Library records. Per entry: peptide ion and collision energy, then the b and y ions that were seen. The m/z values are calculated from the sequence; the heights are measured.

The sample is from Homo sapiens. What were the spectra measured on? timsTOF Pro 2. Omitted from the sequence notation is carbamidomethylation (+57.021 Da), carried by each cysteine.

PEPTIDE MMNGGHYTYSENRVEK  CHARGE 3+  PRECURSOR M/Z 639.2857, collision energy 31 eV
263.09	48	b2
276.16	38	y2
628.23	25	b6
644.81	42	y10++
645.37	35	y5
713.34	58	y11++
741.85	37	y12++
770.36	58	y13++
774.41	42	y6
791.30	15	b7
827.38	100	y14++
861.44	25	y7
885.37	56	b15++
892.34	18	b8
892.90	55	y15++
1024.51	18	y8
1125.55	27	y9
1288.62	24	y10

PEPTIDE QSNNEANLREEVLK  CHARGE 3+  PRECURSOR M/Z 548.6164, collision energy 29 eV
387.23	71	y6++
443.77	78	y7++
500.79	72	y8++
536.31	100	y9++
600.83	52	y10++
617.35	33	y5
657.85	87	y11++
714.88	58	y12++
749.37	64	b13++
758.39	73	y13++
1071.62	47	y9

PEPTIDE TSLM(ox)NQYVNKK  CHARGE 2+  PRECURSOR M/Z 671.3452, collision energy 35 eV
275.21	88	y2
449.21	81	b4
488.32	41	y4
651.38	69	y5
691.31	100	b6
779.44	46	y6
854.37	7	b7
893.48	46	y7
1040.52	49	y8
1067.48	41	b9

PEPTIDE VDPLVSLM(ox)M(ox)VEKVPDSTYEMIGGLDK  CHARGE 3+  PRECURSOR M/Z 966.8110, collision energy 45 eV
312.16	66	b3
425.24	60	b4
489.27	100	y5
524.31	57	b5
602.35	51	y6
687.85	53	b12++
713.33	35	y13++
1018.49	27	b9
1025.50	18	y9
1117.56	54	b10
1144.55	36	y20++
1188.06	52	y21++
1425.66	71	y13
1473.77	11	b13

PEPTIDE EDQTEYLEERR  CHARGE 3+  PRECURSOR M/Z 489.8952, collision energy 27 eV
331.22	44	y2
351.70	68	y5++
433.23	50	y6++
497.75	30	y7++
548.28	100	y8++
589.31	43	y4
612.30	61	y9++
669.82	63	y10++
865.45	19	y6
994.50	7	y7

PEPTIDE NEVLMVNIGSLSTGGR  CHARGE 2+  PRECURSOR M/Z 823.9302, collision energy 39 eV
232.14	52	y2
244.09	37	b2
289.16	44	y3
343.16	43	b3
390.21	39	y4
456.25	40	b4
477.24	78	y5
587.29	62	b5
590.33	31	y6
677.36	33	y7
686.35	68	b6
734.38	100	y8
800.40	38	b7
847.46	21	y9
913.48	31	b8
961.51	58	y10
970.50	17	b9
1060.57	26	y11
1170.62	32	b11
1191.61	40	y12
1257.65	22	b12
1304.70	18	y13
1403.77	35	y14

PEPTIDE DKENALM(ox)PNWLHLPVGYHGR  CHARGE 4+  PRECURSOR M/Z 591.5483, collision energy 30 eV
295.15	48	y5++
369.20	27	y3
393.21	54	y7++
449.75	53	y8++
487.21	58	b4
518.28	31	y9++
532.26	51	y4
558.25	100	b5
589.28	37	y5
667.86	55	y11++
671.34	48	b6
688.35	19	y6
724.88	34	y12++
733.35	63	b12++
773.41	43	y13++
785.41	56	y7
818.37	43	b7
838.42	41	b14++
846.92	31	y14++
898.49	34	y8
997.99	40	b17++
1029.47	22	b9
1035.55	32	y9
1148.63	17	y10
1328.63	14	b11

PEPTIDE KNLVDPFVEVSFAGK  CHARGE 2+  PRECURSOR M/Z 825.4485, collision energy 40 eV
356.23	53	b3
422.24	48	y4
455.30	37	b4
509.27	36	y5
570.32	54	b5
608.34	100	y6
737.38	30	y7
836.45	62	y8
983.52	46	y9
1042.56	45	b9
1080.57	47	y10
1195.60	57	y11
1228.66	16	b11
1294.67	22	y12
1375.73	23	b12

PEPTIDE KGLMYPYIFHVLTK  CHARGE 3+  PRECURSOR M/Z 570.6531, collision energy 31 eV
345.69	100	b6++
372.72	77	y6++
429.27	66	y7++
460.31	39	y4
559.32	40	y9++
593.31	40	b5
597.37	46	y5
625.82	65	b10++
690.36	50	b6
731.90	42	b12++
744.44	43	y6
853.43	48	b7
857.52	32	y7
966.51	8	b8
1020.59	21	y8
1117.64	19	y9
1280.70	15	y10

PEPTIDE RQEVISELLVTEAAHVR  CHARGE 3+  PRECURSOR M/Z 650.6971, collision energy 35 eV
357.20	35	b6++
392.21	51	y7++
411.25	34	y3
414.21	7	b3
441.74	44	y8++
478.26	49	b8++
482.28	30	y4
513.28	28	b4
534.81	31	b9++
553.32	24	y5
584.34	21	b10++
619.35	31	y11++
626.36	29	b5
634.86	30	b11++
682.36	53	y6
713.39	35	b6
719.41	36	y13++
783.41	41	y7
842.44	76	b7
882.48	42	y8
888.49	11	b16++
955.52	100	b8
995.56	20	y9
1068.60	37	b9
1108.65	22	y10
1167.67	21	b10
1237.69	26	y11
1268.72	12	b11
1324.72	18	y12

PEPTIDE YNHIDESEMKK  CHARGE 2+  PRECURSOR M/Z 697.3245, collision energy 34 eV
278.11	59	b2
406.25	40	y3
415.17	72	b3
528.26	64	b4
622.32	64	y5
643.28	100	b5
751.37	36	y6
772.33	18	b6
866.39	81	y7
979.48	63	y8
988.40	55	b8
1116.54	28	y9
1119.44	57	b9
1230.58	59	y10
1247.54	29	b10